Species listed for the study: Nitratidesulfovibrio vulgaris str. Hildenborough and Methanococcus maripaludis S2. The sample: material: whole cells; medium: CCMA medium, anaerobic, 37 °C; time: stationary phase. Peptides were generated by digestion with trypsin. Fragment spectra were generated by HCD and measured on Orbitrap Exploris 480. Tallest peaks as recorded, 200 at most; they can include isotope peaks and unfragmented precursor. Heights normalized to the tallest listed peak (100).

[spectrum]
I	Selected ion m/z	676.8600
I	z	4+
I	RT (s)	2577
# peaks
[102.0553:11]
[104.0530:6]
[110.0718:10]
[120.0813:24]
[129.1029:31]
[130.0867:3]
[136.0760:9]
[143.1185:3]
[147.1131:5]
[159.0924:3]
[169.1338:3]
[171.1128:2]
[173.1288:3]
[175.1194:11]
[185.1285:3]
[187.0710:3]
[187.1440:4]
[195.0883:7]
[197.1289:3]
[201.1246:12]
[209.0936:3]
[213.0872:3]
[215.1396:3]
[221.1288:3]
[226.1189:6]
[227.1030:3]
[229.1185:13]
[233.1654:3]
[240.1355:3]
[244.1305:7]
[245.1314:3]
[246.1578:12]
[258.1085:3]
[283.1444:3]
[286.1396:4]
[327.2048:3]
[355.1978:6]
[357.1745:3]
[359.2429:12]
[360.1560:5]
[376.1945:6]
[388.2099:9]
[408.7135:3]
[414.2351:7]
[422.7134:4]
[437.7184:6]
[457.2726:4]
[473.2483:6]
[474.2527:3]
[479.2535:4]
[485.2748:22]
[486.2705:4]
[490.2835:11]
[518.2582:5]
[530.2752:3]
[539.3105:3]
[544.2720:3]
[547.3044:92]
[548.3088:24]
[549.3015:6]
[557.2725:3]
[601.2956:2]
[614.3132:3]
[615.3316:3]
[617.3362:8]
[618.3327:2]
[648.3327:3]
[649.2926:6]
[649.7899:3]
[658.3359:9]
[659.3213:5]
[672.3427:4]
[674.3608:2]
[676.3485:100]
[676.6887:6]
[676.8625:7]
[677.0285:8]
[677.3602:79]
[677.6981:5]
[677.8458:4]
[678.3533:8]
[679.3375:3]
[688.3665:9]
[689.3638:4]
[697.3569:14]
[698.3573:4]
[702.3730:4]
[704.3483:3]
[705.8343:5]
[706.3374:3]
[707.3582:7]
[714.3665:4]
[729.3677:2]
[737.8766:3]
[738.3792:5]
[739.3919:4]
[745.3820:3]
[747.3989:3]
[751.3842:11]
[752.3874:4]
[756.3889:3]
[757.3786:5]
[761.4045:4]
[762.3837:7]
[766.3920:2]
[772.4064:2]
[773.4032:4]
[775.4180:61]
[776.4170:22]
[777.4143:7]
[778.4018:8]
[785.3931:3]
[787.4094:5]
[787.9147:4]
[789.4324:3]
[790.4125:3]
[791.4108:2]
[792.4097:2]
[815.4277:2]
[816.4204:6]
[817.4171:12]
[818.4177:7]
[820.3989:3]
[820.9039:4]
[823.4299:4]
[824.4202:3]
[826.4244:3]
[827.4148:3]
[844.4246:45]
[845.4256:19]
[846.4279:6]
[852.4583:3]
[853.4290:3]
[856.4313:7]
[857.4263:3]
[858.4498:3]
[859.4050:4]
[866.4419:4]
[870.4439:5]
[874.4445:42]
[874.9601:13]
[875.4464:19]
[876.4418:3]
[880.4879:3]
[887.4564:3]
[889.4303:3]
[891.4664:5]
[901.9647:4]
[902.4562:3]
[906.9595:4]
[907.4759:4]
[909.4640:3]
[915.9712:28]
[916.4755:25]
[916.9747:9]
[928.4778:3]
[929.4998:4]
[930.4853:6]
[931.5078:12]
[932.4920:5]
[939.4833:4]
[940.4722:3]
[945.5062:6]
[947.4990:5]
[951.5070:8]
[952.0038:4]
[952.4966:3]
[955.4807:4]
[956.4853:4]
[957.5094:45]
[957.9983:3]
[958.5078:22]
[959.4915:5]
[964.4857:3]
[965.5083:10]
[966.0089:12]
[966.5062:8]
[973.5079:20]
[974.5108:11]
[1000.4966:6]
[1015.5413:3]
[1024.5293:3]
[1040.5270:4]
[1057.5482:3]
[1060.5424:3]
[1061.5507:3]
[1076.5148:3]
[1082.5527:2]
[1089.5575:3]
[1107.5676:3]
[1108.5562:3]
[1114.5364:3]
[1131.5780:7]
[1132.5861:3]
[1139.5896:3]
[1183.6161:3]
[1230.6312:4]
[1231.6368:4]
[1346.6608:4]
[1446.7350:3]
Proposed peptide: DKGIAPDFIPEKYVAEGVVEGMLAR (confidence 0.98)
Calculated monoisotopic mass: 2703.3942 Da
Precursor mass error: +6.2 ppm
Explained intensity: 54%
Bond coverage: 18 of 24
Protein: uroporphyrinogen-III C-methyltransferase (DVU_0734, Q72E45)
Location: 350-374
Residues the ladder does not order: D1-K2, G3-I4, P6-D7, P10-E11, K12-Y13, V19-E20
Ion assignments:
m/z 102.0553: imm. E
m/z 104.0530: imm. M
m/z 120.0813: imm. F
m/z 136.0760: imm. Y
m/z 143.1185: internal GI-28
m/z 171.1128: internal GI
m/z 175.1194: y1
m/z 185.1285: internal IA
m/z 187.0710: internal EG
m/z 201.1246: internal VE-28
m/z 213.0872: internal PD
m/z 226.1189: b2-18
m/z 227.1030: b2-17
m/z 229.1185: internal VE
m/z 244.1305: b2
m/z 245.1314: internal ML
m/z 246.1578: y2
m/z 258.1085: internal AEG
m/z 283.1444: b3-18
m/z 286.1396: internal EGV
m/z 355.1978: internal PEK
m/z 359.2429: y3
m/z 360.1560: internal PDF
m/z 388.2099: y7(2+)
m/z 414.2351: b4
m/z 422.7134: b8(2+)
m/z 473.2483: y4-17
m/z 474.2527: y4-17 iso1
m/z 479.2535: b9(2+)
m/z 485.2748: b5
m/z 490.2835: y4
m/z 530.2752: y5-17
m/z 547.3044: y5
m/z 548.3088: y5 iso1
m/z 617.3362: internal PEKYV
m/z 658.3359: y6-18
m/z 659.3213: y6-17
m/z 672.3427: p-18(4+)
m/z 676.8625: p(4+)
m/z 679.3375: b7-18
m/z 688.3665: y13-18(2+)
m/z 697.3569: b7
m/z 698.3573: b7 iso1
m/z 729.3677: b13-17(2+)
m/z 737.8766: b13(2+)
m/z 761.4045: y14(2+)
m/z 775.4180: y7
m/z 776.4170: y7 iso1
m/z 777.4143: y7 iso2
m/z 778.4018: b14-18(2+)
m/z 787.4094: b14(2+)
m/z 787.9147: b14(2+) iso1
m/z 817.4171: y15-17(2+)
m/z 826.4244: b8-18
m/z 844.4246: b8
m/z 845.4256: b8 iso1
m/z 846.4279: b8 iso2
m/z 874.4445: y16(2+)
m/z 887.4564: b16(2+)
m/z 906.9595: b17-18(2+)
m/z 907.4759: b17-17(2+)
m/z 915.9712: b17(2+)
m/z 916.4755: b17(2+) iso1
m/z 916.9747: b17(2+) iso2
m/z 931.5078: y9
m/z 939.4833: b9-18
m/z 940.4722: b9-17
m/z 956.4853: b18-18(2+)
m/z 957.5094: b9
m/z 958.5078: b9 iso1
m/z 965.5083: b18(2+)
m/z 966.0089: b18(2+) iso1
m/z 966.5062: b18(2+) iso2
m/z 1060.5424: y10
m/z 1061.5507: y10 iso1
m/z 1131.5780: y11
m/z 1132.5861: y11 iso1
m/z 1183.6161: b11